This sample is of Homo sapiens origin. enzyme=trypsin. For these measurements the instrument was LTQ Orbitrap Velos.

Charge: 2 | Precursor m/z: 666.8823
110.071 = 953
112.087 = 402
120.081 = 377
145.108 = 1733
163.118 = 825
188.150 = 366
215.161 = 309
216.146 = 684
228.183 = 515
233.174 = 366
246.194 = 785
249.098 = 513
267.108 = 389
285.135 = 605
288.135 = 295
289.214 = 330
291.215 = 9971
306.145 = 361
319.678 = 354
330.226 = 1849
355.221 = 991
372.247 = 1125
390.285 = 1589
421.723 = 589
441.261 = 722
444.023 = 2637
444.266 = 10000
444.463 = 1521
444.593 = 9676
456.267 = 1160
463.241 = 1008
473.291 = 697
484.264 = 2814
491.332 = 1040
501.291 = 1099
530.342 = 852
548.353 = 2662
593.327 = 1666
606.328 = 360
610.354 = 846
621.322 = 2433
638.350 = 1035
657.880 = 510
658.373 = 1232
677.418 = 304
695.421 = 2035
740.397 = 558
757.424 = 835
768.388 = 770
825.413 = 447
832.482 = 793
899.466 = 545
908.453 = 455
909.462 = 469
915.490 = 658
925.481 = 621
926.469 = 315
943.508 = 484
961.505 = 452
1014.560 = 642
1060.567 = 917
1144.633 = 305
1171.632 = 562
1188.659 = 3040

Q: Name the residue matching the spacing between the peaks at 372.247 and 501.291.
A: Peak-to-peak difference 129.044; matches glutamate (E), residue mass 129.043.

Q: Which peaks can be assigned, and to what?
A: y1+ (291.215) | y2+ (390.285) | y3+ (491.332) | y4+ (548.353) | y5+ (695.421) | y6+ (832.482) | b1+ (216.146) | b2+ (372.247) | b3+ (501.291) | b4+ (638.350) | b4++ (319.678) | b6++ (421.723) | y4-H2O+ (530.342) | y5-H2O+ (677.418) | b2-NH3+ (355.221) | b3-NH3+ (484.264) | b4-NH3+ (621.322) | b5-NH3+ (768.388) | b6-NH3+ (825.413) | b7-H2O+ (925.481) | b7-NH3+ (926.469) | b7-H2O++ (463.241) | a1+ (188.150) | a3+ (473.291) | a4+ (610.354) | parent-H2O++ (657.880) | parent-NH3++ (658.373) | int(EH-H2O) (249.098) | int(EH) (267.108) | int(HF) (285.135) | int(FGT-H2O) (288.135) | int(FGT) (306.145) | Imm-H (110.071) | Imm-R-NH3 (112.087) | Imm-F (120.081) | tag ion (145.108)

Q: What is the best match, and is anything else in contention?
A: (itraq4)-AREHFGTVK(itraq4), probability 0.99

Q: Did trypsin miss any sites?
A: Total missed: 1 (after R2).

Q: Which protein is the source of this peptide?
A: Translin (TSN, Q15631), residues 61 to 69.

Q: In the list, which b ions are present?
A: b1, b2, b3, b4 and b6.